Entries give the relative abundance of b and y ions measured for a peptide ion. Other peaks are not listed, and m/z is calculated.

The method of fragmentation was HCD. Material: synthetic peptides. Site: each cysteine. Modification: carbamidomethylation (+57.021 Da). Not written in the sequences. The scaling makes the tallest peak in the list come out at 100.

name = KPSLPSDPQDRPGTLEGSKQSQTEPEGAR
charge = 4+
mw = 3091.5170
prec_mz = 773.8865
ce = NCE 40
mass/charge | norm. int. | assignment
157.097 | 27 | b(3) 2+
175.119 | 31 | y(1)
226.155 | 38 | b(2)
265.140 | 5 | y(5) 2+
303.178 | 35 | y(3)
313.187 | 8 | b(3)
426.271 | 15 | b(4)
432.220 | 7 | y(4)
529.273 | 100 | y(5)
658.315 | 24 | y(6)
659.323 | 8 | y(12) 2+
725.383 | 23 | b(7)
759.363 | 50 | y(7)
887.422 | 19 | y(8)
956.464 | 11 | y(27) 3+
974.454 | 55 | y(9)
1014.509 | 15 | y(19) 2+
1102.512 | 18 | y(10)
1184.578 | 25 | y(22) 2+
1334.134 | 10 | y(25) 2+
1374.661 | 9 | y(13)

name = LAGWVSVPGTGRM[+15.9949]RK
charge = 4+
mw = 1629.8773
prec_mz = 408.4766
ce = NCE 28
mass/charge | norm. int. | assignment
147.113 | 5 | y(1)
185.128 | 3 | b(2)
242.150 | 2 | b(3)
303.214 | 1 | y(2)
306.836 | 28 | y(8) 3+
382.713 | 1 | y(6) 2+
411.224 | 10 | y(7) 2+
459.751 | 100 | y(8) 2+
509.285 | 4 | y(9) 2+
527.298 | 2 | b(5)
552.801 | 9 | y(10) 2+
602.335 | 2 | y(11) 2+
606.350 | 1 | y(4)
614.330 | 3 | b(6)

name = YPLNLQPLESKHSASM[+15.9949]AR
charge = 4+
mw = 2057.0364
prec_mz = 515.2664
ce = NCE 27
mass/charge | norm. int. | assignment
175.119 | 1 | y(1)
261.123 | 3 | b(2)
319.650 | 1 | y(6) 2+
373.845 | 1 | y(10) 3+
374.207 | 1 | b(3)
388.179 | 3 | y(7) 2+
443.891 | 27 | y(12) 3+
480.223 | 3 | y(4)
488.250 | 14 | b(4)
495.743 | 7 | y(9) 2+
524.272 | 1 | y(14) 3+
551.261 | 10 | y(5)
560.264 | 23 | y(10) 2+
562.286 | 1 | y(15) 3+
599.981 | 5 | y(16) 3+
601.334 | 14 | b(5)
616.806 | 11 | y(11) 2+
632.332 | 9 | y(17) 3+
638.293 | 4 | y(6)
665.333 | 100 | y(12) 2+
729.393 | 13 | b(6)
775.352 | 5 | y(7)
785.904 | 1 | y(14) 2+
842.925 | 1 | y(15) 2+
990.479 | 1 | y(9)
1119.521 | 1 | y(10)

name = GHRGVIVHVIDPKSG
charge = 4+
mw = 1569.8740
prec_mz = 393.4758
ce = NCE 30
mass/charge | norm. int. | assignment
163.071 | 28 | y(2)
176.098 | 4 | b(3) 2+
195.088 | 4 | b(2)
254.143 | 6 | b(5) 2+
286.168 | 24 | b(8) 3+
291.166 | 13 | y(3)
310.685 | 18 | b(6) 2+
319.191 | 6 | b(9) 3+
360.219 | 24 | b(7) 2+
388.219 | 89 | y(4)
395.228 | 30 | b(11) 3+
428.749 | 100 | b(8) 2+
478.283 | 31 | b(9) 2+
503.246 | 12 | y(5)
507.279 | 8 | b(5)
592.338 | 22 | b(11) 2+
616.330 | 10 | y(6)
620.363 | 22 | b(6)
715.398 | 4 | y(7)
719.431 | 74 | b(7)
856.490 | 4 | b(8)

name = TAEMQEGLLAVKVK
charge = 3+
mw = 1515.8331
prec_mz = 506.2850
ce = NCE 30
mass/charge | norm. int. | assignment
147.113 | 54 | y(1)
173.092 | 96 | b(2)
246.181 | 16 | y(2)
272.694 | 7 | y(5) 2+
302.135 | 33 | b(3)
329.237 | 19 | y(6) 2+
374.276 | 30 | y(3)
414.289 | 7 | y(8) 2+
433.175 | 9 | b(4)
473.345 | 35 | y(4)
478.811 | 9 | y(9) 2+
542.840 | 27 | y(10) 2+
544.382 | 100 | y(5)
608.360 | 53 | y(11) 2+
657.466 | 70 | y(6)
672.881 | 92 | y(12) 2+
708.400 | 45 | y(13) 2+
747.298 | 18 | b(7)
770.550 | 10 | y(7)
827.571 | 38 | y(8)
860.382 | 10 | b(8)
956.614 | 30 | y(9)
1084.672 | 14 | y(10)

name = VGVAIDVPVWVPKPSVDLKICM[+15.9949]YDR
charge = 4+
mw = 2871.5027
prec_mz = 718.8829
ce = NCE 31
mass/charge | norm. int. | assignment
157.097 | 21 | b(2)
175.119 | 16 | y(1)
256.166 | 42 | b(3)
327.203 | 29 | b(4)
437.183 | 2 | y(6) 2+
440.287 | 3 | b(5)
501.231 | 7 | y(7) 2+
555.314 | 9 | b(6)
557.773 | 27 | y(8) 2+
654.382 | 6 | b(7)
675.010 | 4 | y(16) 3+
708.032 | 3 | y(17) 3+
708.336 | 4 | y(11) 2+
740.383 | 100 | y(18) 3+
756.863 | 24 | y(12) 2+
760.275 | 6 | y(5)
773.406 | 16 | y(19) 3+
811.748 | 13 | y(20) 3+
820.910 | 4 | y(13) 2+
849.443 | 14 | y(21) 3+
869.437 | 68 | y(14) 2+
873.122 | 5 | y(22) 3+
873.359 | 5 | y(6)
918.971 | 17 | y(15) 2+
1012.011 | 18 | y(16) 2+
1061.545 | 7 | y(17) 2+
1110.071 | 46 | y(18) 2+
1217.119 | 4 | y(20) 2+
1512.719 | 5 | y(12)
1737.866 | 5 | y(14)

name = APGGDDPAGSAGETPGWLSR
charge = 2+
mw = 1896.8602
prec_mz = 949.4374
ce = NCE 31
mass/charge | norm. int. | assignment
169.097 | 19 | b(2)
175.119 | 9 | y(1)
226.119 | 9 | b(3)
262.151 | 14 | y(2)
283.140 | 6 | b(4)
375.235 | 14 | y(3)
398.167 | 15 | b(5)
513.194 | 66 | b(6)
561.314 | 4 | y(4)
610.247 | 5 | b(7)
618.336 | 4 | y(5)
681.284 | 8 | b(8)
693.344 | 17 | y(14) 2+
715.389 | 62 | y(6)
738.305 | 4 | b(9)
816.436 | 31 | y(7)
825.337 | 6 | b(10)
865.392 | 2 | y(18) 2+
896.374 | 4 | b(11)
913.919 | 27 | y(19) 2+
945.479 | 7 | y(8)
953.396 | 1 | b(12)
1002.500 | 36 | y(9)
1073.537 | 29 | y(10)
1082.438 | 3 | b(13)
1160.569 | 21 | y(11)
1183.486 | 4 | b(14)
1217.591 | 41 | y(12)
1288.628 | 16 | y(13)
1385.681 | 100 | y(14)
1500.708 | 9 | y(15)
1615.735 | 1 | y(16)
1672.756 | 2 | y(17)
1729.778 | 10 | y(18)